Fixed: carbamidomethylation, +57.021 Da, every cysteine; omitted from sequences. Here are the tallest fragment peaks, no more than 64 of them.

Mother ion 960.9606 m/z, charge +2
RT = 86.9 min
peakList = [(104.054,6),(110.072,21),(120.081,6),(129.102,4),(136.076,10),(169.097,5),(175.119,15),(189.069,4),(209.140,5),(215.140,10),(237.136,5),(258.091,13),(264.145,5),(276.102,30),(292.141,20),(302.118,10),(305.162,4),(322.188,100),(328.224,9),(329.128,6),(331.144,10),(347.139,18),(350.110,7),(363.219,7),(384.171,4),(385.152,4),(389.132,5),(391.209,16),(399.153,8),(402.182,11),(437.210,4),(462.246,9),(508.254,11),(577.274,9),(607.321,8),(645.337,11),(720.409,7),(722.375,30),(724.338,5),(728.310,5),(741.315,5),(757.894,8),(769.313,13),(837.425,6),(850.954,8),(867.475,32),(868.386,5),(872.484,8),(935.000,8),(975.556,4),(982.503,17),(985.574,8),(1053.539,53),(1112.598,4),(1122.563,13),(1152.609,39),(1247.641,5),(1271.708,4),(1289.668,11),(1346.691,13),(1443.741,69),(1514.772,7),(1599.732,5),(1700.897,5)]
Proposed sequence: MGSMAPGHVADFLVADFR
How sure: 99%
Error: +2.3 ppm | Explained intensity: 77% | From protein: Ketohexokinase (KHK, P50053) | Location: 60-77 | Taxon: Homo sapiens | Neutral mass: 1919.907 Da
Matched peaks:
175.12 → y1
322.19 → y2
508.25 → y4
607.32 → y5
720.41 → y6
867.48 → y7
982.50 → y8
1053.54 → y9
1152.61 → y10
1289.67 → y11
645.34 → y11++
1346.69 → y12
1443.74 → y13
722.38 → y13++
1514.77 → y14
757.89 → y14++
189.07 → b2
276.10 → b3
769.31 → b8
868.39 → b9
1599.73 → b16
305.16 → y2-NH3
258.09 → b3-H2O
389.13 → b4-H2O
741.32 → a8
169.10 → internal AP
209.14 → internal HV-CO
237.14 → internal HV
292.14 → internal PGH
347.14 → internal GSMA
391.21 → internal PGHV
462.25 → internal PGHVA
577.27 → internal PGHVAD
104.05 → Imm-M
110.07 → Imm-H
120.08 → Imm-F

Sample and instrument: Sample from Homo sapiens. Experimental condition: material: liver tissue; method: LC-MS/MS, Q Exactive HF. Peptides were fragmented with HCD.